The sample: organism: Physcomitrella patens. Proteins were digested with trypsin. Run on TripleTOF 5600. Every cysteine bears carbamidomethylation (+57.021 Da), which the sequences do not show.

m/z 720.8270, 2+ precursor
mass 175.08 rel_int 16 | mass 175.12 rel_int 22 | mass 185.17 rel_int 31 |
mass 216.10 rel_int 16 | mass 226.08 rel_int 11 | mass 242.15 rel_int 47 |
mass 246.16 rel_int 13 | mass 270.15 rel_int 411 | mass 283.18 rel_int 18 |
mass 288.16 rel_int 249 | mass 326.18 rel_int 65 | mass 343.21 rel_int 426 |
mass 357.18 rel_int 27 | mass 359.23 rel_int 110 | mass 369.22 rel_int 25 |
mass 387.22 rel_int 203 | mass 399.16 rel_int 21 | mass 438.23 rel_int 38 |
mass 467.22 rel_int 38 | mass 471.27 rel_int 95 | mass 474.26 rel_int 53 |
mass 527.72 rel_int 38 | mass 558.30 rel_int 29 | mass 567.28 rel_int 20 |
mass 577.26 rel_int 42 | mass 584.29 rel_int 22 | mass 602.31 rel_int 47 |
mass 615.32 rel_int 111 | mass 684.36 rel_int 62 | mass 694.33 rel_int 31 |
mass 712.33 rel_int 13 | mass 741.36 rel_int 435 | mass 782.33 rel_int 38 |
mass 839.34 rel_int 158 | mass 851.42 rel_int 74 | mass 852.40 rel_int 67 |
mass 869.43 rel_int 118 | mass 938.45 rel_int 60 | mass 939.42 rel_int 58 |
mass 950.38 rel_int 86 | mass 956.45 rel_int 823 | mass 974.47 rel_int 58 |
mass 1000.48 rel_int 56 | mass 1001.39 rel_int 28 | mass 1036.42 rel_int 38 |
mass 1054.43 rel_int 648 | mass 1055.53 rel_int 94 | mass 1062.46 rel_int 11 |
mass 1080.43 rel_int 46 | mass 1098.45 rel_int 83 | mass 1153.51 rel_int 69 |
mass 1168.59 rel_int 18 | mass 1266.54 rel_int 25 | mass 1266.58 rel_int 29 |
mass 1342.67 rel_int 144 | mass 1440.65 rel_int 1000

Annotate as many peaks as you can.
175.12 y1, 246.16 y2, 343.21 y3, 471.27 y4, 558.30 y5, 615.32 y6, 782.33 y7, 839.34 y8, 1054.43 y10, 527.72 y10(2+), 1153.51 y11, 577.26 y11(2+), 1266.58 y12, 288.16 b3, 387.22 b4, 474.26 b5, 602.31 b6, 1098.45 b11, 1266.54 b13, 326.18 y3-17, 684.36 y7-98, 741.36 y8-98, 869.43 y9-98, 950.38 y9-17, 956.45 y10-98, 1036.42 y10-18, 1055.53 y11-98, 1168.59 y12-98, 270.15 b3-18, 369.22 b4-18, 584.29 b6-18, 1000.48 b11-98, 1080.43 b11-18, 359.23 a4, 1440.65 p

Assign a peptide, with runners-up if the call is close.
SSLVSQGS(+79.97)GSQPAR
Reliability: 99%